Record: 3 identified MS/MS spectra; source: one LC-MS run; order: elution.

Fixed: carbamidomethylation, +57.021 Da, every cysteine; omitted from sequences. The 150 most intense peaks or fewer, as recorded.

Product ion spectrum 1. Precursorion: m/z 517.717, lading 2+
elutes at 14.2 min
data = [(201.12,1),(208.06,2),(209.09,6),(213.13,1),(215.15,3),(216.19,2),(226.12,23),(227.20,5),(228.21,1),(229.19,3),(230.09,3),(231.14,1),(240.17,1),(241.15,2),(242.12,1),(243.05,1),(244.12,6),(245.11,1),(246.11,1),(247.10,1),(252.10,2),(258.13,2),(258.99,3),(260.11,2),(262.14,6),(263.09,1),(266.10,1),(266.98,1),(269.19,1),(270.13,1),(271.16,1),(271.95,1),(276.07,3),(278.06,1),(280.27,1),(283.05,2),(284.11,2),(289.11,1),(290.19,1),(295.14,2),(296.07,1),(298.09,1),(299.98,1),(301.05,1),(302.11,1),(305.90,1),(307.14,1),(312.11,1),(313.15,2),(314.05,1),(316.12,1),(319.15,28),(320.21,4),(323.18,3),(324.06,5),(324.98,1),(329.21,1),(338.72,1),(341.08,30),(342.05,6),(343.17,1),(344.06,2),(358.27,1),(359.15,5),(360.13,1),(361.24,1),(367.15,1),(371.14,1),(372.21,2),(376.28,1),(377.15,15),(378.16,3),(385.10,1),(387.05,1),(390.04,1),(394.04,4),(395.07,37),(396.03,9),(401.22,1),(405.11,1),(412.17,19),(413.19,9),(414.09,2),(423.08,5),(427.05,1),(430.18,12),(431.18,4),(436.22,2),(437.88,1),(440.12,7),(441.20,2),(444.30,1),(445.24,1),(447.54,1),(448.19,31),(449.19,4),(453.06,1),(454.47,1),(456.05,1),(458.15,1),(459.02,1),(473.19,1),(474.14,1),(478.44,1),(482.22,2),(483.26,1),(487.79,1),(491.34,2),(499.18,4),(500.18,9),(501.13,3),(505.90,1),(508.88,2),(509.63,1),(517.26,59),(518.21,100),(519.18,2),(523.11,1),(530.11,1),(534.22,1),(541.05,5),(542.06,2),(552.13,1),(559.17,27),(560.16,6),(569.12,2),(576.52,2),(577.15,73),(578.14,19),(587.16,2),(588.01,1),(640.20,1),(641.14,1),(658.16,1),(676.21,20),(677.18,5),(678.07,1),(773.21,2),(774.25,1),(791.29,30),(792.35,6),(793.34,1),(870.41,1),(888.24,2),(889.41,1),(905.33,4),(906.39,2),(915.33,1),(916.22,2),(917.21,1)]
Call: ENDVEEGDK
Confidence in the match: secure, 99%
Competing matches: none close
Elemental formula: C40H63N11O21 | Theoretical neutral mass: 1033.4200 Da | Protein's organism: Bacillus subtilis
What each peak is:
* 262.14 = y(2) +DK
* 319.15 = y(3) +G
* 448.19 = y(4) +E
* 577.15 = y(5) +E
* 676.21 = y(6) +V
* 791.29 = y(7) +D
* 905.33 = y(8) +N
* 359.15 = b(3) +END
* 587.16 = b(5) +VE
* 888.24 = b(8) +EGD
* 226.12 = b(2)-H2O
* 341.08 = b(3)-H2O
* 440.12 = b(4)-H2O
* 569.12 = b(5)-H2O
* 430.18 = y(4)-H2O or a(4)
* 559.17 = y(5)-H2O or a(5)
* 360.13 = b(3) M+1
* 449.19 = y(4) M+1
* 578.14 = y(5) M+1
* 588.01 = b(5) M+1
* 677.18 = y(6) M+1
* 792.35 = y(7) M+1
* 889.41 = b(8) M+1
* 906.39 = y(8) M+1

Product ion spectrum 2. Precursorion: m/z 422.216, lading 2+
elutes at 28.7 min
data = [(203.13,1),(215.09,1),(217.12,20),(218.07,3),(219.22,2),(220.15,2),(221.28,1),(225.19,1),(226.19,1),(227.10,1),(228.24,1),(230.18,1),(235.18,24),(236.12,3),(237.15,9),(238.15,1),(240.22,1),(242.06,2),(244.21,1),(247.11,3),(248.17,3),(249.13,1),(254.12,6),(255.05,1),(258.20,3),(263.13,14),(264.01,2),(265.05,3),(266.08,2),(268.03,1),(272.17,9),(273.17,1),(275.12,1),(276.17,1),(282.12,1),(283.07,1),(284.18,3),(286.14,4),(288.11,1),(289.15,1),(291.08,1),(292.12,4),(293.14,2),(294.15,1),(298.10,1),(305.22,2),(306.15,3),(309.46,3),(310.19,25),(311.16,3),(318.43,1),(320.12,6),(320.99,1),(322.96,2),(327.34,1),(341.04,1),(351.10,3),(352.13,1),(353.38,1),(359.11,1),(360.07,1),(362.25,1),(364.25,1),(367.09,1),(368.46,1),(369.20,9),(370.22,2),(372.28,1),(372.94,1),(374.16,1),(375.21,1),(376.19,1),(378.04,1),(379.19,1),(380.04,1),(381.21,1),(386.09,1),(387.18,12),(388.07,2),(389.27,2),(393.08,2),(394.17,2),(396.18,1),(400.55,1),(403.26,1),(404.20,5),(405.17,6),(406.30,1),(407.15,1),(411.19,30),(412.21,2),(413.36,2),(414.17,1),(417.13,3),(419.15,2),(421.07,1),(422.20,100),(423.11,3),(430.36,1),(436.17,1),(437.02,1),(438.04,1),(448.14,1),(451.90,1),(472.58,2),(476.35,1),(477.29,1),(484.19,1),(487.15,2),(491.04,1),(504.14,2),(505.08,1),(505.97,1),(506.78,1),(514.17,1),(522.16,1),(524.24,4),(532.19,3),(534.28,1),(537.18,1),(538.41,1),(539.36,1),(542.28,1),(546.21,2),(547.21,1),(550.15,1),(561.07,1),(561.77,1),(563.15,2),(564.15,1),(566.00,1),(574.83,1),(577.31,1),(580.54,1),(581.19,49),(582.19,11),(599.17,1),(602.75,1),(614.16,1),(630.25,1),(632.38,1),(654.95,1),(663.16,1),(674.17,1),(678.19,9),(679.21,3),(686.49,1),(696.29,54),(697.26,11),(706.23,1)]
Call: FDGITYK
Confidence in the match: secure, 99%
Competing matches: none close
Elemental formula: C40H58N8O12 | Theoretical neutral mass: 842.4174 Da | Protein's organism: Bacillus subtilis
What each peak is:
* 310.19 = y(2) +YK
* 411.19 = y(3) +T
* 524.24 = y(4) +I
* 581.19 = y(5) +G
* 696.29 = y(6) +D
* 263.13 = b(2) +FD
* 320.12 = b(3) +G
* 235.18 = a(2)
* 405.17 = a(4)
* 412.21 = y(3) M+1
* 582.19 = y(5) M+1

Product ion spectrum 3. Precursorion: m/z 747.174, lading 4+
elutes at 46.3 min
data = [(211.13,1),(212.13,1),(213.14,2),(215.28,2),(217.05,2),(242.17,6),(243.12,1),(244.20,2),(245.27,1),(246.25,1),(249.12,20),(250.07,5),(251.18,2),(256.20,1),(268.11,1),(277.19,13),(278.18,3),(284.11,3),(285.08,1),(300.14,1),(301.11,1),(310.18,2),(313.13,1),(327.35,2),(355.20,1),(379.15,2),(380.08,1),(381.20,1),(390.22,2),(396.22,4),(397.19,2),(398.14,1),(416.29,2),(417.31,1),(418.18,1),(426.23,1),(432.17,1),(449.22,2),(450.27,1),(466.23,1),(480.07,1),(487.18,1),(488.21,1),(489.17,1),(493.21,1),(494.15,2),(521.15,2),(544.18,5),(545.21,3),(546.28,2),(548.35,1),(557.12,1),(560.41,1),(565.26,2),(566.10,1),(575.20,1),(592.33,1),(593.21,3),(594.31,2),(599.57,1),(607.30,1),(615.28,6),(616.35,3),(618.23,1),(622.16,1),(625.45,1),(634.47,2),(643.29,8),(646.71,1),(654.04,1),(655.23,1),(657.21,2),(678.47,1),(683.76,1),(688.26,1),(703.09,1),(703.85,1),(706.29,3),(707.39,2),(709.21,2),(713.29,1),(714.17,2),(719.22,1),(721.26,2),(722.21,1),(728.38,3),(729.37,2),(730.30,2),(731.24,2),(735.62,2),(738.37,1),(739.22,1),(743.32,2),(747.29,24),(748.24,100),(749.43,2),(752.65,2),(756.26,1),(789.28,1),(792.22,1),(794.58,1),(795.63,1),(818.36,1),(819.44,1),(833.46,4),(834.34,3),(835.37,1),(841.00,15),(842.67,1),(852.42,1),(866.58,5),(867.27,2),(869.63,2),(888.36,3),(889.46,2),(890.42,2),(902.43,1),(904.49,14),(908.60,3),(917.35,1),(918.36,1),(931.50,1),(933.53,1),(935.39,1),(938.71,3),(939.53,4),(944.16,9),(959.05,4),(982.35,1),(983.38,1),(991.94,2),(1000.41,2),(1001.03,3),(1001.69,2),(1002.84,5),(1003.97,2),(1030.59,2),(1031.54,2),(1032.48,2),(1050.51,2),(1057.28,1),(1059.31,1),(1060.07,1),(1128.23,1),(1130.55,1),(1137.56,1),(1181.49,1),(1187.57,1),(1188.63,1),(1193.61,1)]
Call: IYIVDQHLKPVPIGKPGELCIAGAGLAR
Confidence in the match: secure, 99%
Competing matches: none close
Elemental formula: C136H225N37O36S | Theoretical neutral mass: 2984.6634 Da | Protein's organism: Bacillus subtilis
What each peak is:
* 246.25 = y(2) +AR
* 416.29 = y(4) +GL
* 487.18 = y(5) +A
* 244.20 = y(5)^2
* 544.18 = y(6) +G
* 615.28 = y(7) +A
* 728.38 = y(8) +I
* 888.36 = y(9) +C
* 1001.69 = y(10) +L
* 1130.55 = y(11) +E
* 1187.57 = y(12) +G
* 643.29 = y(13)^2 +P
* 735.62 = y(15)^2 +GK
* 938.71 = y(19)^2
* 1002.84 = y(20)^2 +K
* 277.19 = b(2) +IY
* 390.22 = b(3) +I
* 249.12 = a(2)
* 616.35 = y(7) M+1
* 889.46 = y(9) M+1
* 1188.63 = y(12) M+1

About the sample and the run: The material is from Bacillus subtilis subsp. subtilis NCIB 3610 = ATCC 6051 = DSM 10. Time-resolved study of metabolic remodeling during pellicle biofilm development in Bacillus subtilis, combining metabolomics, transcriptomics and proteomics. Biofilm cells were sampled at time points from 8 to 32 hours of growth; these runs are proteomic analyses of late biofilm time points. Enzyme used for proteolysis: trypsin. Fragmentation mode: HCD. Fragment m/z values are accurate only to about 0.5.